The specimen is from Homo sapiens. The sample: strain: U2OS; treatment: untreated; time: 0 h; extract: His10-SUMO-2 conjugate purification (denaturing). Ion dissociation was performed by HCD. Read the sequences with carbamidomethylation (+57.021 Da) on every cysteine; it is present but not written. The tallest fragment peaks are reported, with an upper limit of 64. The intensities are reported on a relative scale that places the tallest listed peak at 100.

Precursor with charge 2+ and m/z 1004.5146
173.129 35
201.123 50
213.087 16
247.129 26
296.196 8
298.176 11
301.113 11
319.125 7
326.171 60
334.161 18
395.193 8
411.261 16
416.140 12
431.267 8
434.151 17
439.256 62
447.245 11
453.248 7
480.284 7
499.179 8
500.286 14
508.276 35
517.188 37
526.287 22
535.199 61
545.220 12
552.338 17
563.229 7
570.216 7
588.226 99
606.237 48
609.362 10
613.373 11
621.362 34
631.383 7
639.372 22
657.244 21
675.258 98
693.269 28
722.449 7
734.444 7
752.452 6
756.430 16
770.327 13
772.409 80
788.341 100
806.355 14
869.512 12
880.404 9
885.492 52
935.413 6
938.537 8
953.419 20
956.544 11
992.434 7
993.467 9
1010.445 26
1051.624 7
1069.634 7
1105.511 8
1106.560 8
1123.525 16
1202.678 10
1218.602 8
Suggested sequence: (carb)-SSTDTASIFGIIPDIISLD
Probability: 99%
Modifications: carbamylation on the N-terminus
Formula: C88H142N20O33
Calculated monoisotopic mass: 2007.0048 Da
Cleavages seen: 13 of 18
Source protein: E3 SUMO-protein ligase PIAS1 (PIAS1, O75925)
Annotation:
173.129 35 internal SI-CO
201.123 50 internal SI
213.087 16 internal PD
247.129 26 y2
296.196 8 ?
298.176 11 ?
301.113 11 b3-H2O
319.125 7 b3
326.171 60 internal IPD
334.161 18 y3
395.193 8 ?
411.261 16 ?
416.140 12 b4-H2O
431.267 8 internal IFGI
434.151 17 b4
439.256 62 internal IIPD
447.245 11 y4
453.248 7 ?
480.284 7 ?
499.179 8 ?
500.286 14 ?
508.276 35 ?
517.188 37 b5-H2O
526.287 22 internal PDIIS
535.199 61 b5
545.220 12 ?
552.338 17 ?
563.229 7 ?
570.216 7 ?
588.226 99 b6-H2O
606.237 48 b6
609.362 10 ?
613.373 11 ?
621.362 34 ?
631.383 7 ?
639.372 22 internal PDIISL
657.244 21 ?
675.258 98 b7-H2O
693.269 28 b7
722.449 7 ?
734.444 7 ?
752.452 6 ?
756.430 16 ?
770.327 13 ?
772.409 80 y7
788.341 100 b8-H2O
806.355 14 b8
869.512 12 ?
880.404 9 ?
885.492 52 y8
935.413 6 b9-H2O
938.537 8 ?
953.419 20 b9
956.544 11 ?
992.434 7 b10-H2O
993.467 9 ?
1010.445 26 b10
1051.624 7 ?
1069.634 7 ?
1105.511 8 b11-H2O
1106.560 8 ?
1123.525 16 b11
1202.678 10 y11
1218.602 8 b12-H2O